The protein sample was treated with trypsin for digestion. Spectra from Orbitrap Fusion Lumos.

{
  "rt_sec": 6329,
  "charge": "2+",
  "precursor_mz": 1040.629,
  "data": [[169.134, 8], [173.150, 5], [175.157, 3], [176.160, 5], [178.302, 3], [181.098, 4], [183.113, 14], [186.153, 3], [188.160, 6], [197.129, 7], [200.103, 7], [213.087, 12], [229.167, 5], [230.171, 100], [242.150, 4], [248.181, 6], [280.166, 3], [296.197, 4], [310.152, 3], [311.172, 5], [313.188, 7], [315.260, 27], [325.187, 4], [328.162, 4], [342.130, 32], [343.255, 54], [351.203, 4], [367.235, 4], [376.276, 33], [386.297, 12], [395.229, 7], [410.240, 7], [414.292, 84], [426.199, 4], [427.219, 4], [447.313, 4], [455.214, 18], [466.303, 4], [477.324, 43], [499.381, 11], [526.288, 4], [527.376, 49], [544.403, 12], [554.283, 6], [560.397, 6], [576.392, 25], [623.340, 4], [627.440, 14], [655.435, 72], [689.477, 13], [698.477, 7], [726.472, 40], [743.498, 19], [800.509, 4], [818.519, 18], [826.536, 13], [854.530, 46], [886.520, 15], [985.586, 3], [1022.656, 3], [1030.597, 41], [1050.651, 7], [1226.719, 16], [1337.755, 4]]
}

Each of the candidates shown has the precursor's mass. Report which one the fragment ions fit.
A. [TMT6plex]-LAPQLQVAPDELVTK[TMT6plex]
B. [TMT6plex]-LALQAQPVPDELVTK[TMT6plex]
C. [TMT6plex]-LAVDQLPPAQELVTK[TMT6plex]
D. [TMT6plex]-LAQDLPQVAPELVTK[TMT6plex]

(B)
Matches (b and y ions) = 9 for A, 14 for B, 7 for C and 7 for D.

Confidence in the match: very high
Peak annotations:
m/z 169.134: internal PV-CO
m/z 197.129: internal PV
m/z 200.103: internal QA
m/z 213.087: internal PD
m/z 230.171: whole tag
m/z 242.150: internal LQ
m/z 313.188: internal ALQ
m/z 315.260: a1
m/z 325.187: internal QPV
m/z 328.162: internal QAQ
m/z 342.130: internal PDE
m/z 343.255: b1
m/z 376.276: y1
m/z 386.297: a2
m/z 414.292: b2
m/z 455.214: internal PDEL
m/z 477.324: y2
m/z 499.381: a3
m/z 527.376: b3
m/z 554.283: internal PDELV
m/z 576.392: y3
m/z 627.440: a4
m/z 655.435: b4
m/z 689.477: y4
m/z 698.477: a5
m/z 726.472: b5
m/z 800.509: y5-H2O
m/z 818.519: y5
m/z 826.536: a6
m/z 854.530: b6
m/z 1022.656: a8
m/z 1030.597: y7
m/z 1050.651: b8
m/z 1226.719: y9
m/z 1337.755: y10-NH3